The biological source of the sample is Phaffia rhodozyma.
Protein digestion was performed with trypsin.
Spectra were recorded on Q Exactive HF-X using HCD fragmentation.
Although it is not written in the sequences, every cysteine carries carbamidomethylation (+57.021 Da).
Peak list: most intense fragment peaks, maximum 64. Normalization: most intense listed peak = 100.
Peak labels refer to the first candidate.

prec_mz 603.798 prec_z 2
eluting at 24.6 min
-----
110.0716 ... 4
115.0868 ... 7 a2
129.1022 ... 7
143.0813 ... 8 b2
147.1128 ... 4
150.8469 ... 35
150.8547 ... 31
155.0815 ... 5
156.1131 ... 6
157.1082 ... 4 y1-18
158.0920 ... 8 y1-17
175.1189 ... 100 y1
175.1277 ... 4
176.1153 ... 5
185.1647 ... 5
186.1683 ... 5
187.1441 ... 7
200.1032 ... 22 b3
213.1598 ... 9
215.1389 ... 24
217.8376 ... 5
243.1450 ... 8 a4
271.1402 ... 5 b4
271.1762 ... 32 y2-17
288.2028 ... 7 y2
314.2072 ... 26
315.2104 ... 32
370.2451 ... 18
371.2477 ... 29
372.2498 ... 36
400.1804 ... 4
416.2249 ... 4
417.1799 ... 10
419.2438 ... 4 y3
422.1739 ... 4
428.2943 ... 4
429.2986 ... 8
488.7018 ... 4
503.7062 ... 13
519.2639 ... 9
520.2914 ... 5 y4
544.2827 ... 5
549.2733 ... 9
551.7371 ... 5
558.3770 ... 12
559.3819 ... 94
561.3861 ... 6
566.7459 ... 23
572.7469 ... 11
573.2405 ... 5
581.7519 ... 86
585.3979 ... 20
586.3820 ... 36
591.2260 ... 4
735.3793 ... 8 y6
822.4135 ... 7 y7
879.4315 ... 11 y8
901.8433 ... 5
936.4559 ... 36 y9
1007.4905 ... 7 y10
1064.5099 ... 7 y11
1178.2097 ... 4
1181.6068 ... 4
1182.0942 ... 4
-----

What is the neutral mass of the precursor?
In daltons, 1205.581, from (m/z − 1.00728) × 2.

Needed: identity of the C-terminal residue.
R = arginine.

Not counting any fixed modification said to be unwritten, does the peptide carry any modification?
No modifications to list.

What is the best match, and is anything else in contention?
AAGAGGSSQTMLR [almost certain]

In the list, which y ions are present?
y1, y2, y3, y4, y6, y7, y8, y9, y10 and y11.